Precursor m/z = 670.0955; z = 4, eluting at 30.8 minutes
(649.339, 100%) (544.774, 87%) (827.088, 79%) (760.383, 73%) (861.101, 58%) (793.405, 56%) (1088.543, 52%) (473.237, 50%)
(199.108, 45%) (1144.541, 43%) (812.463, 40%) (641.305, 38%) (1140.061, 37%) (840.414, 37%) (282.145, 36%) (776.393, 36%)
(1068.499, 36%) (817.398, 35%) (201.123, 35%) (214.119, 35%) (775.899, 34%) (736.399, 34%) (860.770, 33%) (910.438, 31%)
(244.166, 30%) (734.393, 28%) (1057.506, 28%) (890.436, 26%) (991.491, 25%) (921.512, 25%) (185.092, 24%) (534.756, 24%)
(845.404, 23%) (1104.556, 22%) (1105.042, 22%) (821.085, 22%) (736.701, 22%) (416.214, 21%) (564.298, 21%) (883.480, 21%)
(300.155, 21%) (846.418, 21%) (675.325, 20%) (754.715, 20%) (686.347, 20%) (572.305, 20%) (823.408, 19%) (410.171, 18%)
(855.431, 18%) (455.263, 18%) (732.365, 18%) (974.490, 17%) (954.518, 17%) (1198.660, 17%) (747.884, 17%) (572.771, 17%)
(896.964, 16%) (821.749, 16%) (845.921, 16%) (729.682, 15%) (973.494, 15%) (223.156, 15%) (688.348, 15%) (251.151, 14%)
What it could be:
- PTTVAFDVRPGGVVHSFSHNVGPGDK 0.99
Modifications: none | Theoretical neutral mass: 2676.3408 Da | Error: +4.5 ppm | Bonds covered: 16 of 25 | From protein: Myeloid-derived growth factor (MYDGF, Q969H8) | Residues: 35-60
Labelled peaks: y4 = 416.214, y5 +G = 473.237, y6 +V = 572.305, y7 +N = 686.347, y8 +H = 823.408, y9 +S = 910.438, y10 +F = 1057.506, y11 +S = 1144.541, y11++ = 572.771, y12++ +H = 641.305, y17++ = 845.921, y19++ +VR = 973.494, y21++ +FD = 1104.556, y21+++ = 736.701, y22++ +A = 1140.061, y22+++ = 760.383, y23+++ +V = 793.405, y24+++ +T = 827.088, y25+++ +T = 860.770, b2 +PT = 199.108, b3 +T = 300.155, b7 = 732.365, b22+++ = 754.715, b3-H2O = 282.145, internal-TV = 201.123, internal-NV = 214.119, y17++ isotope = 846.418, y25+++ isotope = 861.101

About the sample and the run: The material is from Homo sapiens. Sample details: run type: fraction series; strain: Hep3B; material: cells; health: hepatocellular carcinoma; method: Q Exactive, data-dependent LC-MS/MS; fraction: fraction 10. Peptides were fragmented with HCD.